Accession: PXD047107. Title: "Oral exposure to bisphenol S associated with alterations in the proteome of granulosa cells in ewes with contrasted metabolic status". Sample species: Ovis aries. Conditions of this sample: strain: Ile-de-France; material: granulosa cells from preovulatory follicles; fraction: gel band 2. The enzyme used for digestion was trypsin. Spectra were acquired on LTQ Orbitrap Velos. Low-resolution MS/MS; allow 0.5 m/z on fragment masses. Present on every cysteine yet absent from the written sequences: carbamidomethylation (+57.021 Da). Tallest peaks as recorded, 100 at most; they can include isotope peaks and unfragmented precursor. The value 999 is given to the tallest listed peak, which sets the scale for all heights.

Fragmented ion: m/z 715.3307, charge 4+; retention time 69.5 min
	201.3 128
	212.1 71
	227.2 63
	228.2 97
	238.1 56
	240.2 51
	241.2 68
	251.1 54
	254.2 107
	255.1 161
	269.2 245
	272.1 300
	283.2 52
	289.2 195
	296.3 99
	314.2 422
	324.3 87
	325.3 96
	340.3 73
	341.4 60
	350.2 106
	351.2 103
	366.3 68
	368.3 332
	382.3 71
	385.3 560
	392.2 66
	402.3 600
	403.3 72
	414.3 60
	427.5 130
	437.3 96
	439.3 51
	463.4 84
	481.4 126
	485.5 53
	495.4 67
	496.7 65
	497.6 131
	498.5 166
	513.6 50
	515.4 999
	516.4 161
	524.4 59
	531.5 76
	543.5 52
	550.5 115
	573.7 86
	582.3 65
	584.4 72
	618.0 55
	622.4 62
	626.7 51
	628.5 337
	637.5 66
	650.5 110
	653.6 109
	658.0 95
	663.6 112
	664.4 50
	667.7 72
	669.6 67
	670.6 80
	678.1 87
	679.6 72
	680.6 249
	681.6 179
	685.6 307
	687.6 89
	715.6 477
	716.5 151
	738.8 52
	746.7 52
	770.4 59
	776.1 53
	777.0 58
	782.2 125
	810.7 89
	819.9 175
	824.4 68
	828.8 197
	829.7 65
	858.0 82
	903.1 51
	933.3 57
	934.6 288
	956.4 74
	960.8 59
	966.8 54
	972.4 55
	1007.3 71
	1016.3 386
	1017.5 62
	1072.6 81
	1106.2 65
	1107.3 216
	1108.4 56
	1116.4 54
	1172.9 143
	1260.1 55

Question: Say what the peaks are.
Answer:
289.2: y2
402.3: y3
515.4: y4
628.5: y5
392.2: b3
934.6: b15++
1016.3: b16++
1072.6: b17++
1172.9: b19++
782.2: b19+++
819.9: b20+++
385.3: y3-NH3
403.3: y3 M+1
516.4: y4 M+1

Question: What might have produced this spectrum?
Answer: CCAKPESERM(+15.99)PCTEDYLSLILNR
Est. probability: 0.98

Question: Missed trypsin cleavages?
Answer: 1, after R9.

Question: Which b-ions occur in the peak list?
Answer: b3, b15, b16, b17, b19 and b20.